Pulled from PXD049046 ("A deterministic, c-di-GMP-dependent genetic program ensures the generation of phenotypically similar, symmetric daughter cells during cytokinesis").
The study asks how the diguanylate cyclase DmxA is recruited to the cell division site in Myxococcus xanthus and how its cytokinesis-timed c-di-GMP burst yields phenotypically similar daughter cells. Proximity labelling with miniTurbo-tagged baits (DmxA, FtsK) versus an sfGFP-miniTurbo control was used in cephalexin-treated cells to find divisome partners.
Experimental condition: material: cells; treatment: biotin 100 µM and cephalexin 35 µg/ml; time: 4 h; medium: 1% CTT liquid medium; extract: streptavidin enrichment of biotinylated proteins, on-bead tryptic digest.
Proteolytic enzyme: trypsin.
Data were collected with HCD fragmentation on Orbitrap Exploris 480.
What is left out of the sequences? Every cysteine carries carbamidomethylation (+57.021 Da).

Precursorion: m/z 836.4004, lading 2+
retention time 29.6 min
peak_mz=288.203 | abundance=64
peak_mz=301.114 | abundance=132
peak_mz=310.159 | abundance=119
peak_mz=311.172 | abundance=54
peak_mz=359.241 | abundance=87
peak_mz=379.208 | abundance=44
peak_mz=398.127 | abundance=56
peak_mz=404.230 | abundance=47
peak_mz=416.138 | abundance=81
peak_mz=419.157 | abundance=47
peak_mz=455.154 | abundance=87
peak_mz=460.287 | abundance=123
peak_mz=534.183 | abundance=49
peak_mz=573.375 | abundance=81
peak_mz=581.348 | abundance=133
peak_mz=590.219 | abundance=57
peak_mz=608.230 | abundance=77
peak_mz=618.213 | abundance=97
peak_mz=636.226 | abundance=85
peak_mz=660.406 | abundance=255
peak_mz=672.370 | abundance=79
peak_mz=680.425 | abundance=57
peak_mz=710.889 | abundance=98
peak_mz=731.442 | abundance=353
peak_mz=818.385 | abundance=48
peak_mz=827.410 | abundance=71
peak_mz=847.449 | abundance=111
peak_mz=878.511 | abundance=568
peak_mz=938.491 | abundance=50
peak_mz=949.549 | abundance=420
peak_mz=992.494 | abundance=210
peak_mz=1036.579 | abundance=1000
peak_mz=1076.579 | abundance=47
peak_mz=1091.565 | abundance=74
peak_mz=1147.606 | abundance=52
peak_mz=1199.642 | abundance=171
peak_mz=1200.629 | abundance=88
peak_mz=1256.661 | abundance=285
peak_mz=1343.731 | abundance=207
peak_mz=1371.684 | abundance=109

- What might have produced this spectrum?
  GGADDGYSAFASLTAIR, 99%

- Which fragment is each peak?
  - y10, 1036.58
- y8, 878.51
- y9, 949.55
- y7, 731.44
- y12, 1256.66
- y6, 660.41
- y11, 1199.64
- b4, 301.11
- y4, 460.29
- y13, 1371.68
- b7-H2O, 618.21
- y3, 359.24
- b6-H2O, 455.15
- b7, 636.23
- y5, 573.38
- b5, 416.14
- a7, 608.23
- y2, 288.20
- b5-H2O, 398.13

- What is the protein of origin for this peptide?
  M20/M25/M40 family metallo-hydrolase (HNV28_32625, A0A7Y4MVT2), residues 133 to 149; the same sequence is also encoded elsewhere (other genes: 1).

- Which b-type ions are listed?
  b4, b5 and b7.

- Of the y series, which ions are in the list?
  y2, y3, y4, y5, y6, y7, y8, y9, y10, y11, y12 and y13.

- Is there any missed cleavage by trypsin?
  None.